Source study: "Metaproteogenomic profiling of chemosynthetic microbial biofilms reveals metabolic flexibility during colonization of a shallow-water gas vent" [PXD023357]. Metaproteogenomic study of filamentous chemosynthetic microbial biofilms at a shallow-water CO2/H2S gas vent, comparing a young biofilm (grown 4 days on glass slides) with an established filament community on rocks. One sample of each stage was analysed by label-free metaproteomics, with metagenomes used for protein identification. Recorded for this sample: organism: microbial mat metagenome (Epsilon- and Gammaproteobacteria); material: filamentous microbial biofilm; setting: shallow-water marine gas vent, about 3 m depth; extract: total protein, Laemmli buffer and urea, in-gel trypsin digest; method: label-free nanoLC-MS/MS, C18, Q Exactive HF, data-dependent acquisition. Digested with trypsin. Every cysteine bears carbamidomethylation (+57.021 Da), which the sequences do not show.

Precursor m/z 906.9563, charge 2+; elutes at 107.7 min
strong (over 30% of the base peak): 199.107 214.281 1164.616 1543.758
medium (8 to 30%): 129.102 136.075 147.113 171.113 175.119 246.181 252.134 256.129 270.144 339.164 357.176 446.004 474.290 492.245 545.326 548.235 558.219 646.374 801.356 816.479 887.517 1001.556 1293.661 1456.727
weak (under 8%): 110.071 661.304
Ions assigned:
1164.616  y11
199.107  b2
1543.758  y14
816.479  y8
1001.556  y10
270.144  b3
357.176  b4
1293.661  y12
887.517  y9
171.113  a2
147.113  y1
129.102  y1-H2O
252.134  b3-H2O
256.129  PAS internal
339.164  b4-H2O
136.075  immonium Y
1456.727  y13
246.181  y2
545.326  y5
646.374  y6
474.290  y4
548.235  PASYE internal
Best hit: TPASYEYNAGITAEVVK, probability 0.99
Mods: none | Molecular formula: C81H125N19O28 | Precursor mass error: +2.2 ppm | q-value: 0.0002 | Order not shown by the fragments: T1-P2, G10-I11, E14-V15